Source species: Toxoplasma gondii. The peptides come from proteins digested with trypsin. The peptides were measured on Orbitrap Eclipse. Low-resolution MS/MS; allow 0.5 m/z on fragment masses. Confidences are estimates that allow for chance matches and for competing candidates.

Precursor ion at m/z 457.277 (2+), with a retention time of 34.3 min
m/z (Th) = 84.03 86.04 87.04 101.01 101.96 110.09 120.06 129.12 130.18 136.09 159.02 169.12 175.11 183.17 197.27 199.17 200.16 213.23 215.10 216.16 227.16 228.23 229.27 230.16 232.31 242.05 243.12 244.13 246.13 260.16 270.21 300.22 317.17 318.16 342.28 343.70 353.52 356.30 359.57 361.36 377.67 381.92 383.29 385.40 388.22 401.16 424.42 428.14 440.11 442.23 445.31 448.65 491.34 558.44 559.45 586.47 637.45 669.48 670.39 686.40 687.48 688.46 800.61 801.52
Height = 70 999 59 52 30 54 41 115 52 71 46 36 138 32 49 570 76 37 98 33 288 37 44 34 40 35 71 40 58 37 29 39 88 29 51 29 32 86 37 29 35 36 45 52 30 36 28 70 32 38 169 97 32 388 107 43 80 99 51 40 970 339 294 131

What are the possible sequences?
ILELQAAR, firm

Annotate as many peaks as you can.
175.11 is y1 +R; 246.13 is y2 +A; 317.17 is y3 +A; 445.31 is y4 +Q; 558.44 is y5 +L; 687.48 is y6 +E; 800.61 is y7 +L; 227.16 is b2 +IL; 356.30 is b3 +E; 229.27 is y2-NH3; 300.22 is y3-NH3; 669.48 is y6-H2O; 199.17 is a2; 448.65 is prec-H2O(2+); 559.45 is y5 iso1; 688.46 is y6 iso1; 801.52 is y7 iso1

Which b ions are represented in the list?
b2 and b3.

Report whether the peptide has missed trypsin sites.
Missed cleavages: none.

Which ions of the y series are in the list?
y1, y2, y3, y4, y5, y6 and y7.